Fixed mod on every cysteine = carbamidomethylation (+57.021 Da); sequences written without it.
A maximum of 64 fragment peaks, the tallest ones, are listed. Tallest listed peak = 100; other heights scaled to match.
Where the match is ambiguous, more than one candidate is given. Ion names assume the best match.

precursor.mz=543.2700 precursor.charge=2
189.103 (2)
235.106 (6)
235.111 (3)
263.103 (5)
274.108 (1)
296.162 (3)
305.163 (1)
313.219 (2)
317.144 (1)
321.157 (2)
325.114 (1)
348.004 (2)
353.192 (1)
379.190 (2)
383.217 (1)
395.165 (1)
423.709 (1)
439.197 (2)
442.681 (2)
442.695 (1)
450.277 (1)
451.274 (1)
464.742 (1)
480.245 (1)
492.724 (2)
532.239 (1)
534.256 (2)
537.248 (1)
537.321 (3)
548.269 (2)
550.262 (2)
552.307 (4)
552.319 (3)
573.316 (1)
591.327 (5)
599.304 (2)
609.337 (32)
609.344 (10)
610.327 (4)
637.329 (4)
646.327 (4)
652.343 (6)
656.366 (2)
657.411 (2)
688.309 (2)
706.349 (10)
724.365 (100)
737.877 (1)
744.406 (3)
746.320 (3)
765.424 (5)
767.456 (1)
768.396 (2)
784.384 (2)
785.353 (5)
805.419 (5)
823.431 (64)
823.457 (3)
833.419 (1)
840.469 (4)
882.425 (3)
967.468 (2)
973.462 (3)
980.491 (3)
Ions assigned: 235.106 is a(2)+, 263.103 is b(2)+, 296.162 is y(5)-H2O++, 321.157 is y(2)-NH3+, 451.274 is y(3)+, 534.256 is precursor-H2O++, 552.319 is y(4)+, 591.327 is y(5)-H2O+, 609.337 is y(5)+, 706.349 is y(6)-H2O+, 724.365 is y(6)+, 805.419 is y(7)-H2O+, 823.431 is y(7)+
Likeliest peptide: DFVDGTLYR
Reliability: firm
Modifications: none
Precursor error: +6.0 ppm
Source protein: Uncharacterized protein (D1632_14965, A0A3M7LBG2)
Location: 573-581
Measured neutral mass: 1084.525 Da

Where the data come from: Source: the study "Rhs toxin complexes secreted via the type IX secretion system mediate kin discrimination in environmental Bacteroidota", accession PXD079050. Source species: Chryseobacterium nematophagum. Conditions of this sample: material: culture supernatant (secreted proteins); genotype: wild type; time: overnight culture; extract: TCA precipitation. Digestion enzyme: trypsin. The peptides were measured on timsTOF HT.